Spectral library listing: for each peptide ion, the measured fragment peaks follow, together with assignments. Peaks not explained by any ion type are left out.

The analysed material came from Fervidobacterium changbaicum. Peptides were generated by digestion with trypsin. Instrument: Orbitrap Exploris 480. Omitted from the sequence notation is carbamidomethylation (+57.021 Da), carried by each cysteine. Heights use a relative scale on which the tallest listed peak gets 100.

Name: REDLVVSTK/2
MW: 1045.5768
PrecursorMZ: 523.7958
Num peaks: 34
129.102 75 y1-H2O+
130.086 42 y1-NH3+
147.113 75 y1+
161.092 4 int ST-CO
169.097 4 int VS-H2O
171.076 5 int ST-H2O
187.108 4 int VS
189.087 4 int ST
230.150 16 y2-H2O+
248.161 46 y2+
307.170 5 b5++
317.181 6 y3-H2O+
335.193 46 y3+
384.151 4 b3-NH3+
391.212 4 b7-H2O++
401.176 34 b3+
434.262 13 y4+
497.234 4 b4-NH3+
514.262 48 b4+
514.788 15 precursor-H2O++
515.278 22 precursor-NH3++
585.335 13 a5+
596.299 8 b5-NH3+
613.330 100 b5+
646.412 4 y6+
684.404 32 a6+
695.378 5 b6-NH3+
712.399 68 b6+
771.437 15 a7+
781.419 30 b7-H2O+
799.430 43 b7+
872.480 27 y8-H2O+
882.472 11 b8-H2O+
900.479 19 b8+
Conf.: 99%

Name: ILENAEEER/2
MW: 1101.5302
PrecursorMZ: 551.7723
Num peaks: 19
158.093 8 y1-NH3+
175.119 32 y1+
199.181 67 a2+
215.139 6 int LE-CO
226.084 3 int EN-H2O
227.175 27 b2+
243.134 10 int LE
244.092 3 int EN
304.160 12 y2+
433.207 10 y3+
562.247 13 y4+
633.281 16 y5+
730.303 6 y6-NH3+
747.324 40 y6+
858.359 12 y7-H2O+
859.352 15 y7-NH3+
876.368 100 y7+
928.417 27 b8+
989.450 33 y8+
Conf.: 99%

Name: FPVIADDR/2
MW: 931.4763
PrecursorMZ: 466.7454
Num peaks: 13
120.081 100 imm F
158.092 13 y1-NH3+
175.119 65 y1+
217.133 28 a2+
245.129 29 b2+
290.146 60 y2+
310.213 6 int PVI
344.197 10 b3+
393.212 37 y7++
476.209 36 y4+
589.295 99 y5+
688.363 68 y6+
785.412 29 y7+
Conf.: 99%

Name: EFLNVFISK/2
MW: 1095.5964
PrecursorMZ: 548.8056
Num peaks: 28
120.081 83 imm F
129.102 26 y1-H2O+
130.086 10 y1-NH3+
147.112 25 y1+
186.123 13 int NV-CO
214.118 14 int NV
216.135 11 y2-H2O+
228.134 22 int LN
233.164 14 int FL-CO
234.145 79 y2+
247.143 10 int VF
249.123 100 a2+
259.107 11 b2-H2O+
261.159 10 int FL
277.118 25 b2+
327.202 16 int LNV
347.228 21 y3+
361.188 29 int NVF
372.191 12 b3-H2O+
402.239 6 y7-NH3++
474.272 14 int FLNV
486.236 8 b4-H2O+
494.297 41 y4+
585.305 15 b5-H2O+
593.365 25 y5+
690.383 17 y6-NH3+
707.405 51 y6+
820.495 32 y7+
Conf.: 99%

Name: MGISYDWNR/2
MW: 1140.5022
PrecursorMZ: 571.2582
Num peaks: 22
136.076 38 imm Y
143.118 13 int GI-CO
159.092 9 imm W
161.074 7 a2+
171.113 6 int GI
173.128 6 int IS-CO
175.118 20 y1+
189.069 43 b2+
201.124 8 int IS
240.133 5 int GIS-H2O
258.144 7 int GIS
272.135 5 y2-NH3+
302.153 4 b3+
458.217 4 y3-NH3+
475.242 34 y3+
590.268 17 y4+
753.336 28 y5+
822.354 4 y6-H2O+
840.363 100 y6+
953.452 9 y7+
993.444 5 y8-NH3+
1010.469 46 y8+
Conf.: 99%